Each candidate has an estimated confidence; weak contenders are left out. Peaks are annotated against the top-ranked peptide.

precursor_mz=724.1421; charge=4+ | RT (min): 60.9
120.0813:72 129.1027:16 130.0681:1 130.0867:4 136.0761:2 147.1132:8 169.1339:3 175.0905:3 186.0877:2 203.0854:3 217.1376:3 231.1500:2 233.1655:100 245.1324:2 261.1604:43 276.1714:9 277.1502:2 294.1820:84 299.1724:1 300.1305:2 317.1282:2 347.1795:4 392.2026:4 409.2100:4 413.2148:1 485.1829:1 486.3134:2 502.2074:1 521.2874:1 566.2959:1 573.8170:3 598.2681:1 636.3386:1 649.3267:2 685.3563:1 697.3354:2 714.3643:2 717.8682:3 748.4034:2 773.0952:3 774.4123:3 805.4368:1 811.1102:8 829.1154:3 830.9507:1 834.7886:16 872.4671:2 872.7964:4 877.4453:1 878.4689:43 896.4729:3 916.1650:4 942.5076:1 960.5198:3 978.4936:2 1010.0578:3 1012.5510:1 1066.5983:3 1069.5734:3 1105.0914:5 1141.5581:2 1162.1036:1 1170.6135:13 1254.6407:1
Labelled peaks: 147.11 -> y1 +K, 294.18 -> y2 +F, 409.21 -> y3 +D, 685.36 -> y5 +YL, 942.51 -> y7 +TR, 521.29 -> y8 2+ +V, 1170.61 -> y9 +E, 636.34 -> y10 2+ +T, 717.87 -> y11 2+ +Y, 774.41 -> y12 2+ +L, 830.95 -> y13 2+ +L, 896.47 -> y14 2+ +M, 960.52 -> y15 2+ +K, 1010.06 -> y16 2+ +V, 1066.60 -> y17 2+ +L, 773.10 -> y19 3+ +GQ, 811.11 -> y20 3+ +N, 834.79 -> y21 3+ +A, 878.47 -> y22 3+ +M, 916.17 -> y23 3+ +L, 261.16 -> b2 +FL, 392.20 -> b3 +M, 1105.09 -> b19 2+, 829.12 -> b21 3+ +YL, 129.10 -> y1-H2O, 130.09 -> y1-NH3, 276.17 -> y2-H2O, 1254.64 -> y10-NH3, 233.17 -> a2, 175.09 -> internal MA-CO, 186.09 -> internal AN, 203.09 -> internal MA, 217.14 -> internal LM-CO, 245.13 -> internal LM, 299.17 -> internal GQL, 300.13 -> internal NGQ, 317.13 -> internal MAN, 413.21 -> internal NGQL, 486.31 -> internal KMLL, 120.08 -> Imm-F, 136.08 -> Imm-Y
Possible peptides:
  FLMANGQLVKMLLYTEVTRYLDFK: 99%
Error: +3.8 ppm; Matched intensity: 92%; Measured neutral mass: 2892.539 Da; Residues whose order the peaks leave open: G6-Q7, T18-R19, Y20-L21

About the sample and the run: The sample was sourced from Homo sapiens. The protease here was trypsin. Fragmentation = HCD.